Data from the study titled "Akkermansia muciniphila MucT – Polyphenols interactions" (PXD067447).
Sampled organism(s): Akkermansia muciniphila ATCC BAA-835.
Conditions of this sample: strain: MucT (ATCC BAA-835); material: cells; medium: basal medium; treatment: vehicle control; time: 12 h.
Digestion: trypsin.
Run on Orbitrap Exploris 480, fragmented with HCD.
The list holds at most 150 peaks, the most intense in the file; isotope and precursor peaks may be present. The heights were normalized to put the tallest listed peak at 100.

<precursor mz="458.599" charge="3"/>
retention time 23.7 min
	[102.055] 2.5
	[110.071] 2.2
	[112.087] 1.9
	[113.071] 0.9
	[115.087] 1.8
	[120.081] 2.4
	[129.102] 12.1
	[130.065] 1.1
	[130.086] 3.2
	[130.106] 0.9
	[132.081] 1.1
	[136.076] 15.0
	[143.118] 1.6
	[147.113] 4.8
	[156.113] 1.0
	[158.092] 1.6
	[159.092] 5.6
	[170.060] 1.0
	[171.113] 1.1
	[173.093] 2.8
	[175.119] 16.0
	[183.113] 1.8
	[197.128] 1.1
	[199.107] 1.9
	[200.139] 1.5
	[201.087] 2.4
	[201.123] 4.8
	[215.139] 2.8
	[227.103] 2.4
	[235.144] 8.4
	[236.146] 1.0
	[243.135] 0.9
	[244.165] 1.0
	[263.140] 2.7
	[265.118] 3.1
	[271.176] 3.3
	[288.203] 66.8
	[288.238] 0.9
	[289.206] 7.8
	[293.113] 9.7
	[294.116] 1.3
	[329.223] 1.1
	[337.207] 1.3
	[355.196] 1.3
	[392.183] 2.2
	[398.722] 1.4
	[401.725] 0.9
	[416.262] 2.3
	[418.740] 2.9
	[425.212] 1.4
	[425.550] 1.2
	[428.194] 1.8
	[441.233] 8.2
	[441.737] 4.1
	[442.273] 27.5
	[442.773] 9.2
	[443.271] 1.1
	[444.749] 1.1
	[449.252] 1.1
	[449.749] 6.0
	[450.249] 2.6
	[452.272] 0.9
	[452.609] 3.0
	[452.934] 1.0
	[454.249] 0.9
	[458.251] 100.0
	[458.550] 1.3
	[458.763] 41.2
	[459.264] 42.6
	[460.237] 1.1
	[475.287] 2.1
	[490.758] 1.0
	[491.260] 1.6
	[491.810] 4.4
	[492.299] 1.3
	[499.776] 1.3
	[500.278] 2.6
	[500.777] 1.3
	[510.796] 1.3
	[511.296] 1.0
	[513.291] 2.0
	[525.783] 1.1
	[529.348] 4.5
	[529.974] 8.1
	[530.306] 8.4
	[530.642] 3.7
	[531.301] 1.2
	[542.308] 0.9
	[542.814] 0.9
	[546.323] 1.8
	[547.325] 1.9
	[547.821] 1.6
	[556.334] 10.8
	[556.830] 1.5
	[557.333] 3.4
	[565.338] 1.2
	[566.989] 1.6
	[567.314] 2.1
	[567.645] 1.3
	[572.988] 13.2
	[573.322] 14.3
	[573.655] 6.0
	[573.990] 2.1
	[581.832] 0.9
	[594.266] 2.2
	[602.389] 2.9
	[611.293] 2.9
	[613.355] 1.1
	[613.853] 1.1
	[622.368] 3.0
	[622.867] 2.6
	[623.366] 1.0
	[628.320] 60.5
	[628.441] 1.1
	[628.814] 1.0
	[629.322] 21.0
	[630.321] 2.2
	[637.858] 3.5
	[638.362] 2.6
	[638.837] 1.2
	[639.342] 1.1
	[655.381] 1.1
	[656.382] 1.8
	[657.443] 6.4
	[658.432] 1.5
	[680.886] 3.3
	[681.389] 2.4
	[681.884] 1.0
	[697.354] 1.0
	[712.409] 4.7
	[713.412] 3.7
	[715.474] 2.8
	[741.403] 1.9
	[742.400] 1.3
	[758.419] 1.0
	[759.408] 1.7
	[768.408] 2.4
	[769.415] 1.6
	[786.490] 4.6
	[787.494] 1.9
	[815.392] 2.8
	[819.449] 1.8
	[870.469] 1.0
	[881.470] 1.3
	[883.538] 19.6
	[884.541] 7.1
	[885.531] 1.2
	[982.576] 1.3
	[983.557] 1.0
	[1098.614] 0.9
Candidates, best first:
* VYEVPEKIQIR, probability 99%
Mods: none; Calculated monoisotopic mass: 1372.7715 Da; Share of listed intensity explained: 33%; Bond coverage: 10 of 10; From protein: N-acetylmuramoyl-L-alanine amidase (Amuc_0664, B2UPW6)
Peak annotations: 288.203: y(2) | 442.273: y(7)^2 | 883.538: y(7) | 175.119: y(1) | 136.076: Y immonium | 556.334: y(9)^2 | 293.113: internal YE | 442.773: y(7)^2+i | 235.144: a(2) | 289.206: y(2)+i | 884.541: y(7)+i | 657.443: y(5) | 786.490: y(6) | 529.348: y(4) | 491.810: y(8)^2 | 637.858: y(10)^2 | 271.176: y(2)-NH3 | 265.118: internal YE-CO | 263.140: b(2) | 638.362: y(10)^2+i | 102.055: E immonium | 227.103: internal PE | 416.262: y(3) | 392.183: b(3) | 112.087: R-NH3 immonium | 787.494: y(6)+i | 547.325: y(9)-H2O^2 | 199.107: internal PE-CO | 547.821: y(9)-H2O^2+i | 158.092: y(1)-NH3 | 355.196: internal PEK | 294.116: internal YE+i | 329.223: y(5)^2 | 197.128: internal VP | 443.271: y(7)^2+2i | 236.146: a(2)+i